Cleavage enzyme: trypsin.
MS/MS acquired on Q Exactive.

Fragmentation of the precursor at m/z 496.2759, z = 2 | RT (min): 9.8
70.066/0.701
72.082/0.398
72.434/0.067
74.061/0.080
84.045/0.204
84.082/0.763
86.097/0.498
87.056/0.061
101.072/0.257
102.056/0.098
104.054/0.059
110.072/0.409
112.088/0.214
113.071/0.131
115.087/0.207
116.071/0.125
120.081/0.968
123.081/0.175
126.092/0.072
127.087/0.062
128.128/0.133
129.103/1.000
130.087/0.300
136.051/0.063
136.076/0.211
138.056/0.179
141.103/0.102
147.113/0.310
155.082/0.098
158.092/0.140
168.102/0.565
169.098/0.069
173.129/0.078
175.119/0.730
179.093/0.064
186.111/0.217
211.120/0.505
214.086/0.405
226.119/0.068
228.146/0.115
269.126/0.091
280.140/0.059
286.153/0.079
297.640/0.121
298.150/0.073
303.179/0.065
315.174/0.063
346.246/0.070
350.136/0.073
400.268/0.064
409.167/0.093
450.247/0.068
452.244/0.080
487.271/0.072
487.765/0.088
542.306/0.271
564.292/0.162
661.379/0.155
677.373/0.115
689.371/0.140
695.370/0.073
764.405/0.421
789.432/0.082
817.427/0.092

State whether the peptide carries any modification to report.
Modifications to report: none.

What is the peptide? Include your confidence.
ARSLNFQR (confident, 99%)

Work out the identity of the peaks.
ion	m/z
immonium Q-NH3	84.045
immonium L/I	86.097
immonium N	87.056
immonium Q	101.072
immonium R-NH3	112.088
immonium F	120.081
y1-NH3	158.092
y1	175.119
b2-NH3	211.120
b2	228.146
y2-NH3	286.153
b3-NH3	298.150
y2	303.179
b3	315.174
y3	450.247
y7-NH3²⁺	452.244
precursor-H2O²⁺	487.271
precursor-NH3²⁺	487.765
b5	542.306
y4	564.292
a6	661.379
y5	677.373
b6	689.371
y6	764.405
a7	789.432
b7	817.427

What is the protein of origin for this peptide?
LysM domain-containing protein (NITMOv2_2298, A0A0K2GCW8), residues 44 to 51.